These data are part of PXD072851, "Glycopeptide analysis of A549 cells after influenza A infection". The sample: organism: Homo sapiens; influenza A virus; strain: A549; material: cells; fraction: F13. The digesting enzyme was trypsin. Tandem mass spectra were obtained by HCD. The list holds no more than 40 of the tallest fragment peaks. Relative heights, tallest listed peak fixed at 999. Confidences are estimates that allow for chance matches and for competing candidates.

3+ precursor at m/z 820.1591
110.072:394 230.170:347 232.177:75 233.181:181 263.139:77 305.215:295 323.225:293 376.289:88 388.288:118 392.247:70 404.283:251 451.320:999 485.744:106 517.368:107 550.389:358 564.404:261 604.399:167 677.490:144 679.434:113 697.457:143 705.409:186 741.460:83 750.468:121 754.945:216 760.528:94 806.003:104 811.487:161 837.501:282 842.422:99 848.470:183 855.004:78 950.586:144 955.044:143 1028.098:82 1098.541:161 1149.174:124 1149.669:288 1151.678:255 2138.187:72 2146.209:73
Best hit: [TMTpro]-VLSEDK[TMTpro]EVLSAEVK[TMTpro]
Estimated confidence: confident, 99%
Modified residues: a TMTpro tag on the N-terminus, a TMTpro tag on K6 and a TMTpro tag on K14
Formula: C91[13C]21H191N19[15N]6O34
Theoretical neutral mass: 2457.4512 Da
Precursor mass error: +1.7 ppm
Explained intensity: 54%
Observed mass: 2457.455 Da
Annotation:
y_1 451.320
y_2 550.389
y_3 679.434
y_4 750.468
y_5 837.501
y_6 950.586
y_9(2+) 806.003
y_13(2+) 1028.098
b_1 404.283
b_2 517.368
b_3 604.399
b_5 848.470
b_7(2+) 705.409
b_8(2+) 754.945
b_9(2+) 811.487
b_10(2+) 855.004
b_12(2+) 955.044
a_1 376.289
intact tag 305.215